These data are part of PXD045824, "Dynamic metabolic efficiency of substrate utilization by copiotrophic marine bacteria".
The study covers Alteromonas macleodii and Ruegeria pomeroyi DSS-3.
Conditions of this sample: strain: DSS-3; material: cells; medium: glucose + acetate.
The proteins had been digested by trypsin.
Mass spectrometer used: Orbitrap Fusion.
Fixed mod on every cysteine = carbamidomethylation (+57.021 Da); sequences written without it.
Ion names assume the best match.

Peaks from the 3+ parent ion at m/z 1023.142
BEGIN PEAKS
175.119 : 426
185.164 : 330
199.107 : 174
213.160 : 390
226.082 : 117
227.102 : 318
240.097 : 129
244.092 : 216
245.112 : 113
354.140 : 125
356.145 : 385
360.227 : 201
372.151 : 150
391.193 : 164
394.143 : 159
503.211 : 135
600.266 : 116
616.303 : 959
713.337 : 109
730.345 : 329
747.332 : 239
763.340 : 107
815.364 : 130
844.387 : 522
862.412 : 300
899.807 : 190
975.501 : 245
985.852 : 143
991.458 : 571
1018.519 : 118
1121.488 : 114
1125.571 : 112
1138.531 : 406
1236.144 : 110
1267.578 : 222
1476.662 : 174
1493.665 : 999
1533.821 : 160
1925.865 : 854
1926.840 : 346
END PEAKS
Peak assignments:
  175.119 y1 +R
  391.193 y3 +SE
  616.303 y5 +PQ
  730.345 y6 +N
  844.387 y7 +N
  991.458 y8 +F
  1138.531 y9 +F
  1267.578 y10 +E
  1493.665 y12 +PE
  747.332 y12++
  213.160 b2 +VI
  360.227 b3 +F
  862.412 b8
  975.501 b9 +I
  1121.488 y9-NH3
  185.164 a2
  199.107 int. EP-CO
  226.082 int. NE-H2O
  227.102 int. EP
  244.092 int. NE
  354.140 int. EQN-H2O
  356.145 int. EPE
  372.151 int. EQN
  394.143 int. FMD
  503.211 int. PEEF
Rank 1: VIFMDAGQIVEQNEPEEFFNNPQSER, 99%
Calculated monoisotopic mass: 3066.4029 Da; Intensity explained: 74%; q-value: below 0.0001; Source protein: Glutamate/glutamine/aspartate/asparagine ABC transporter, ATP-binding protein (SPO0522, Q5LW21); Observed mass: 3066.404 Da; Order not shown by the fragments: V1-I2, M4-Q8, V10-E14, P15-E16, P22-Q23, S24-E25